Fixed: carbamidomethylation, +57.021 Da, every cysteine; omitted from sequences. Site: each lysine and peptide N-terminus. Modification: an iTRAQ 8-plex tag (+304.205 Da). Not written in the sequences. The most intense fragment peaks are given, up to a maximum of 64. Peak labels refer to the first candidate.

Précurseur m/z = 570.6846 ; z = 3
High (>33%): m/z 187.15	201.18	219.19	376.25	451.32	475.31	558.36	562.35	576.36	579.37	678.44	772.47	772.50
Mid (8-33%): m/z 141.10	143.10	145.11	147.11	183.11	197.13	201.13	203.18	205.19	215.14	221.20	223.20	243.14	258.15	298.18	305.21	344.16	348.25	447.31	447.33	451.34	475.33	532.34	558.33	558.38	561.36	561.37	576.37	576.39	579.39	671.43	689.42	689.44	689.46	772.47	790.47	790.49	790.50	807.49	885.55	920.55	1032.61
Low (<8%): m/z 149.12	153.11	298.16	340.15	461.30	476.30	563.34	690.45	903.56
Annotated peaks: TI internal at 215.14 | intact tag at 305.21 | a1 at 348.25 | b1 at 376.25 | a2 at 447.33 | y1 at 451.32 | b2 at 475.31 | b3-H2O at 558.36 | y2-NH3 at 562.35 | b3 at 576.37 | y2 at 579.37 | b4-H2O at 671.43 | y3 at 678.44 | b4 at 689.46 | b5-H2O at 772.50 | y4-NH3 at 790.47 | b5 at 790.50 | y4 at 807.49 | b6-H2O at 885.55 | y5-NH3 at 903.56 | b7 at 1032.61
Top hit: AVTITLEVQK
Estimated probability: 0.99
Elemental formula: C63[13C]14H136N18[15N]2O22; Error: -13.4 ppm; Explained intensity: 48%; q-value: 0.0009; Neutral mass: 1709.032 Da

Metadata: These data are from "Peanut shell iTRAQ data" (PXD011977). The sample comes from Arachis hypogaea. The sample: run type: fraction series; material: shell; extract: high-pH reversed-phase peptide fraction; itraq channels: mixed treatment conditions. The protein sample was treated with trypsin for digestion. The mass spectrometer was TripleTOF 5600.